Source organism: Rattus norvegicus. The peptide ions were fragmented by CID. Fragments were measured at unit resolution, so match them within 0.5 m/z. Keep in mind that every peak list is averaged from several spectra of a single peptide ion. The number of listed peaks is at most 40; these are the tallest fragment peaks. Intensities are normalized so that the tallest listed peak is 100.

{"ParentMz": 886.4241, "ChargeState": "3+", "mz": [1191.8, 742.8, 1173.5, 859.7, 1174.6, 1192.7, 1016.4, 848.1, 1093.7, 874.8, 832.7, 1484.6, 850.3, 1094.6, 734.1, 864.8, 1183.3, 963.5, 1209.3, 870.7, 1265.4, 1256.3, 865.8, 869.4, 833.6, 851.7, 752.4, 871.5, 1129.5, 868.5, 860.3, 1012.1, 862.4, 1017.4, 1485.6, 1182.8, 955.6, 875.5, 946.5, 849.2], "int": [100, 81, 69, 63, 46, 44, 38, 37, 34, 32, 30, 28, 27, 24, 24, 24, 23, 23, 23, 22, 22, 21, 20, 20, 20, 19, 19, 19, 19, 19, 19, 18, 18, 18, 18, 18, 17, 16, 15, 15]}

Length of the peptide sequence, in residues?
Number of residues: 23.

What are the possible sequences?
KLDDYLNTPLPEEIDTNTHGDEK, probability 99%

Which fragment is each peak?
1016.4 = y(9), 1129.5 = y(10), 1484.6 = y(13), 742.8 = y(13)++, 848.1 = y(15)++, 955.6 = y(17)++, 1012.1 = y(18)++, 1093.7 = y(19)++, 1265.4 = y(22)++, 862.4 = b(7), 963.5 = b(8), 1173.5 = b(10), 1191.8 = b(21)++, 946.5 = b(8)-NH3 or y(17)-H2O++, 1256.3 = b(22)++ or y(22)-H2O++, 1017.4 = y(9) isotope, 1174.6 = b(10) isotope, 1485.6 = y(13) isotope

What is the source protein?
Chloride intracellular channel protein 5 (Clic5, Q9EPT8), residues 147 to 169.

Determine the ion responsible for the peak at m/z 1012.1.
It is y(18)++ at m/z 1012.1: the last 18 residues (LNTPLPEEIDTNTHGDEK), charge 2+.

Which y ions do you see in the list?
y9, y10, y13, y15, y17, y18, y19 and y22.